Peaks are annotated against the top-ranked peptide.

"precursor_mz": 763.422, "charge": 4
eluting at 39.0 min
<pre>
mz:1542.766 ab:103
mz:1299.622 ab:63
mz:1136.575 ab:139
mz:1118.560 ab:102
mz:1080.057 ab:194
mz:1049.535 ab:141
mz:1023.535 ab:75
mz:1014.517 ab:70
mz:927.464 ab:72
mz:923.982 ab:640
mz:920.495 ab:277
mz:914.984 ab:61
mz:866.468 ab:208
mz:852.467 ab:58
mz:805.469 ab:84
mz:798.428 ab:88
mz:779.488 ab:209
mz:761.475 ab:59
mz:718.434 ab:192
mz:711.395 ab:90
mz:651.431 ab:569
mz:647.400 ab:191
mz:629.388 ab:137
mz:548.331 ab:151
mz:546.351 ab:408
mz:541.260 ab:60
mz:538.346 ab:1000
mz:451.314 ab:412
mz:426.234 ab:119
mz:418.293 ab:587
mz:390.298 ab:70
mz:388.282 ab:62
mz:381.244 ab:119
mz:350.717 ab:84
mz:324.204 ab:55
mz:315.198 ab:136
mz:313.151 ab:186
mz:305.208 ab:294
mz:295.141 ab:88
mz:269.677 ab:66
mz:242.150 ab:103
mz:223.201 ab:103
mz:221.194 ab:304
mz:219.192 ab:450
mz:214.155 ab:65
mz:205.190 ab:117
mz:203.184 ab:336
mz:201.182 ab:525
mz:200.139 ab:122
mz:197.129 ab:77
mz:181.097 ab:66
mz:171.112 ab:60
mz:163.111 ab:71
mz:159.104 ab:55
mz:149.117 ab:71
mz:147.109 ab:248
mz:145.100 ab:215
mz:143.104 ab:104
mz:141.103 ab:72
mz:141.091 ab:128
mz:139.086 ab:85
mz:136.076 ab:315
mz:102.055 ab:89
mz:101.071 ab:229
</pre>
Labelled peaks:
* 451.31 = y1 +K[+304.2054]
* 538.35 = y2 +S
* 269.68 = y2++
* 651.43 = y3 +L
* 779.49 = y4 +Q
* 418.29 = b1 +[+304.2054]-L
* 546.35 = b2 +Q
* 647.40 = b3 +T
* 718.43 = b4 +A
* 805.47 = b5 +S
* 920.50 = b6 +D
* 1049.54 = b7 +E
* 1136.58 = b8 +S
* 1299.62 = b9 +Y
* 866.47 = b10++ +K[+304.2054]
* 923.98 = b11++ +D
* 1080.06 = b14++ +PTN
* 761.48 = y4-H2O
* 381.24 = y4-H2O++
* 629.39 = b3-H2O
* 1118.56 = b8-H2O
* 914.98 = b11-H2O++
* 1014.52 = b13-NH3++
* 390.30 = a1
* 214.16 = internal-IQ-CO
* 242.15 = internal-IQ
* 295.14 = internal-PTN-H2O
* 313.15 = internal-PTN
* 426.23 = internal-PTNI
* 548.33 = internal-K[+304.2054]D
* 711.40 = internal-YK[+304.2054]D
* 798.43 = internal-SYK[+304.2054]D
* 101.07 = imm. Q
* 102.06 = imm. E
* 136.08 = imm. Y
* 305.21 = tag ion
Proposed sequence: [+304.2054]-LQTASDESYK[+304.2054]DPTNIQLSK[+304.2054]
Confidence in the match: very high, 99%
Calculated mass: 3049.6700 Da
Matched intensity: 67%
Backbone bonds with an ion: 16 of 18
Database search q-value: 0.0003
Precursor neutral mass: 3049.659 Da
Order not shown by the fragments: P12-N14

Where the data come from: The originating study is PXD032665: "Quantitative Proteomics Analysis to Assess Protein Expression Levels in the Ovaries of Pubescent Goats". This sample is of Capra hircus origin. The study compares ovarian protein abundance between prepubertal and pubertal goats of an indigenous breed to find proteins linked to puberty onset. Left ovaries from three prepubertal and three pubertal goats were labelled with iTRAQ, pooled and analysed together by LC-MS/MS. Recorded for this sample: strain: Anhui white goat; material: ovary; itraq mix: prepubertal and pubertal ovaries. Protease used: trypsin. Acquisition was done on Q Exactive HF.